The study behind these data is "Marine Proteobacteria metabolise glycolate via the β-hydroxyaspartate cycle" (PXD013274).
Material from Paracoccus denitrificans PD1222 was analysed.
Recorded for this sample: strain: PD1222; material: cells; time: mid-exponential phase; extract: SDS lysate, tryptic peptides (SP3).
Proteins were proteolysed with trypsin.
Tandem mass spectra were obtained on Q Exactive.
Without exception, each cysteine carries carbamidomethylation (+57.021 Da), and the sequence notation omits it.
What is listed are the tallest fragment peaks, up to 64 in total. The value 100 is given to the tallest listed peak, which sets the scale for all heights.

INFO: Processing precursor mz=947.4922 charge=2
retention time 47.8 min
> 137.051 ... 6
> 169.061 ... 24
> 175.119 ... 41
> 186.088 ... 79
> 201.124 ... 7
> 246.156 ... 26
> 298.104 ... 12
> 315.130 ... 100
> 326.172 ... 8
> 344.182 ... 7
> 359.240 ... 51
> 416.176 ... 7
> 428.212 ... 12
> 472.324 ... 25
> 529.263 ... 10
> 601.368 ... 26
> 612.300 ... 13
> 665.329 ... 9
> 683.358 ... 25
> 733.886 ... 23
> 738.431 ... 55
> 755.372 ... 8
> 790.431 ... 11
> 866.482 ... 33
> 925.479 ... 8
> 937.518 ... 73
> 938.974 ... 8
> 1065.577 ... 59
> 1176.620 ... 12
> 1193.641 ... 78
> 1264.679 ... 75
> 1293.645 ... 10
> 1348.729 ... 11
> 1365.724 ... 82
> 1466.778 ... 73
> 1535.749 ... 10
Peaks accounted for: 175.119 [y1] | 246.156 [y2] | 359.240 [y3] | 472.324 [y4] | 601.368 [y5] | 738.431 [y6] | 866.482 [y7] | 937.518 [y8] | 1065.577 [y9] | 1193.641 [y10] | 1264.679 [y11] | 1365.724 [y12] | 683.358 [y12++] | 1466.778 [y13] | 733.886 [y13++] | 790.431 [y14++] | 186.088 [b2] | 315.130 [b3] | 428.212 [b4] | 529.263 [b5] | 1535.749 [b14] | 1176.620 [y10-NH3] | 169.061 [b2-NH3] | 298.104 [b3-NH3] | 612.300 [b6-H2O] | 938.974 [precursor-NH3++] | 326.172 [ELT-H2O internal] | 344.182 [ELT internal]
Candidate: GQELTTAQQAQHEILAR 99%
PTMs: none; Elemental formula: C79H132N26O28; Intensity explained: 94%; Cleavages seen: 15 of 16; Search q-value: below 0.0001; Protein match: ParB/Sulfiredoxin domain-containing protein (Pden_3840, A1B8R2); Position in protein: 81-97; Order not shown by the fragments: G1-Q2